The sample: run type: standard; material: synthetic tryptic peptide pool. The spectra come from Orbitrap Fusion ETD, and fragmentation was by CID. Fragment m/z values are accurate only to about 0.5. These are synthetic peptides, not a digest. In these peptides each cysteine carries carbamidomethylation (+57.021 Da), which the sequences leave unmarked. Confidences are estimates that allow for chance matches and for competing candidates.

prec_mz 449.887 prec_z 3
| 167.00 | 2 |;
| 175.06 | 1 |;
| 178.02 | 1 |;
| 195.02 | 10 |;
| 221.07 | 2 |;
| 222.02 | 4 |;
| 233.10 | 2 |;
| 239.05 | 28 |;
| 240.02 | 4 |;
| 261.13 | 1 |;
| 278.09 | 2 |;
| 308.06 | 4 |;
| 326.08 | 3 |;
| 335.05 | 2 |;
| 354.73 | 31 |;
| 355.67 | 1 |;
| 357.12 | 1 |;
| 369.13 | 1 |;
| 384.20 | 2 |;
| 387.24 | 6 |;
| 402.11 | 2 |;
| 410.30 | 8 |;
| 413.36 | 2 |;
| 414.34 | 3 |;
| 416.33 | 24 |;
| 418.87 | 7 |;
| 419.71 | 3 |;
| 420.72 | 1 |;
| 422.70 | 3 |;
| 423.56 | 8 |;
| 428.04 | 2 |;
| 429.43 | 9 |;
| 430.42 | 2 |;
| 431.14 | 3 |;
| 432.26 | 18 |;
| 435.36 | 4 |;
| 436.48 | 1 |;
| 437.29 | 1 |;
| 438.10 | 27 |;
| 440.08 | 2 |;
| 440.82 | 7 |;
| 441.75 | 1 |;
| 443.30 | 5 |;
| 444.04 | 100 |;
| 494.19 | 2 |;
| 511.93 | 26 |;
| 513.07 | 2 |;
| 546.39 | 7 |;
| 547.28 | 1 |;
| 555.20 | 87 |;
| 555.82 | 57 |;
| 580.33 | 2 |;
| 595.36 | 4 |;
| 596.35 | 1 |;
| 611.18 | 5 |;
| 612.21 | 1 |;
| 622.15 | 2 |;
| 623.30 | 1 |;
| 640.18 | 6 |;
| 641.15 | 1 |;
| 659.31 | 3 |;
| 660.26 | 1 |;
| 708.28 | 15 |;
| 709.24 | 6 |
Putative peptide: THSGEKPYICR (99%)
Mods: only the fixed ones
Chemical formula: C57H90N18O18S
Calculated mass: 1346.6401 Da
Backbone bonds with an ion: 5 of 10
Order taken from the database: G4-K6, Y8-R11
Ion assignments: 444.04 prec-H2O+++; 555.20 y9++; 354.73 y5++; 239.05 b2; 511.93 y8++; 416.33 y10+++; 708.28 y5; 640.18 b6; 709.24 y5 isotope; 611.18 y4; 308.06 b3-H2O; 326.08 b3; 431.14 y3-NH3; 622.15 b6-H2O; 221.07 b2-H2O; 612.21 y4 isotope; 641.15 b6 isotope; 623.30 b6-H2O isotope